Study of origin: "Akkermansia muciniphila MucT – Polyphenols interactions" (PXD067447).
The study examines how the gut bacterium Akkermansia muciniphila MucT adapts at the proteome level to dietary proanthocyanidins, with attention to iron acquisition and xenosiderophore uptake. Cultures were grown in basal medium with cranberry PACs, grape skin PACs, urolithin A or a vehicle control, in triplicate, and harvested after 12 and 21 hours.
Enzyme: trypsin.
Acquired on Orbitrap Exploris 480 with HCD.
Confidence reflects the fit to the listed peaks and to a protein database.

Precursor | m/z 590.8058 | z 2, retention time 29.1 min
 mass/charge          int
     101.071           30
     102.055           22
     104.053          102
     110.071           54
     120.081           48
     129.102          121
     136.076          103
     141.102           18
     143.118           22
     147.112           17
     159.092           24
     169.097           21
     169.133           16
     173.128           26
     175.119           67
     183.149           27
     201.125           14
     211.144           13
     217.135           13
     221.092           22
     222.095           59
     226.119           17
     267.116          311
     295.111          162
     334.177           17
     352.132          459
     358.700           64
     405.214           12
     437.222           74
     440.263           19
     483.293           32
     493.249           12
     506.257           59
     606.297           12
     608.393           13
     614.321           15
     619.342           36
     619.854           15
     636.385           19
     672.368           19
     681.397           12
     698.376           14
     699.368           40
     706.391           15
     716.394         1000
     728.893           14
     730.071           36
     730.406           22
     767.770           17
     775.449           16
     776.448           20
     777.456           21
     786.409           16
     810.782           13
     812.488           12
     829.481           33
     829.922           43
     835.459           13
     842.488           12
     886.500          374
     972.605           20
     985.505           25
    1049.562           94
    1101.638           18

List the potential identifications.
MYGLPITTER
ID confidence: 99%

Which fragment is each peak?
y1: 175.119
y3: 405.214
y4: 506.257
y5: 619.342
y6: 716.394
y6++: 358.700
y7: 829.481
y8: 886.500
y9: 1049.562
b2: 295.111
b3: 352.132
y6-H2O: 698.376
y6-NH3: 699.368
a2: 267.116
int. LP-CO: 183.149
int. LP: 211.144
int. YG: 221.092
int. YGL: 334.177
E immonium: 102.055
M immonium: 104.053
Y immonium: 136.076

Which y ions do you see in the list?
y1, y3, y4, y5, y6, y7, y8 and y9.

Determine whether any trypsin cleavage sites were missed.
No site was missed.

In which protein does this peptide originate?
DUF4391 domain-containing protein (Amuc_1520, B2ULF4), residues 1 to 10.